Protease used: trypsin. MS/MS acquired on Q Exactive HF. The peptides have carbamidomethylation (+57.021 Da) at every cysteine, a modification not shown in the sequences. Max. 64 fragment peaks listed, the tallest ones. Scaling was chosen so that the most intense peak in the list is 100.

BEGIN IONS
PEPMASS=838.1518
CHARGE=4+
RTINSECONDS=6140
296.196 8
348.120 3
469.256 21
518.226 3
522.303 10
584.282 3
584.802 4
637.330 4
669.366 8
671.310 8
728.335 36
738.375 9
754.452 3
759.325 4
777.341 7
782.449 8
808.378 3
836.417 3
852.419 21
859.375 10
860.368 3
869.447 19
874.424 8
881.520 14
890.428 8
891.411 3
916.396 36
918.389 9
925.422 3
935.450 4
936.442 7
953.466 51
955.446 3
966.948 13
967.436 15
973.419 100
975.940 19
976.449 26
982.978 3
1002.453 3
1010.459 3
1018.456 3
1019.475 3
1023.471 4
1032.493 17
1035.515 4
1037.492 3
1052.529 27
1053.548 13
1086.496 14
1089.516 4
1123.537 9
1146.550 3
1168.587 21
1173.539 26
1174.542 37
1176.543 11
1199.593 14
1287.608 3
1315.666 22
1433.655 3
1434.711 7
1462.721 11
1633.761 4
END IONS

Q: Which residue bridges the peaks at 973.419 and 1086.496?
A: Gap 113.077: leucine or isoleucine (L/I), residue mass 113.084.

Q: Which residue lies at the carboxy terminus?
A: Arginine, R.

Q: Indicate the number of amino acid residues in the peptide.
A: 30 residues.

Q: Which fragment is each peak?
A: 973.419 [y(9)], 1174.542 [b(10)], 916.396 [y(8)], 728.335 [y(6)], 1173.539 [y(11)], 976.449 [b(17)++ iso1], 469.256 [y(3)], 975.940 [b(17)++], 1032.493 [b(18)++], 967.436 [b(17)-NH3++], 1086.496 [y(10)], 966.948 [b(17)-H2O++], 859.375 [y(7)], 1123.537 [b(20)-H2O++], 874.424 [b(8)], 671.310 [y(5)], 1023.471 [b(18)-H2O++], 1019.475 [b(9)-H2O], 584.282 [y(4)], 1037.492 [b(9)], 518.226 [b(5)], 348.120 [int(MDT)], 925.422 [b(16)++]

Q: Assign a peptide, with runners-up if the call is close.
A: AVMDTIKDYHPKGDDYTIISIGGMGSDFFR
P(correct): 0.99
Probable second peptide in the scan: LGDRVQLVGDDFFVTNTDYLAR, 3+, precursor 838.76. Ions: 522.303 [y(4)], 637.330 [y(5)], 669.366 [b(6)], 738.375 [y(6)], 782.449 [b(7)], 852.419 [y(7)], 881.520 [b(8)], 953.466 [y(8)], 1052.529 [y(9)], 1168.587 [b(11)], 1315.666 [b(12)], 1462.721 [b(13)]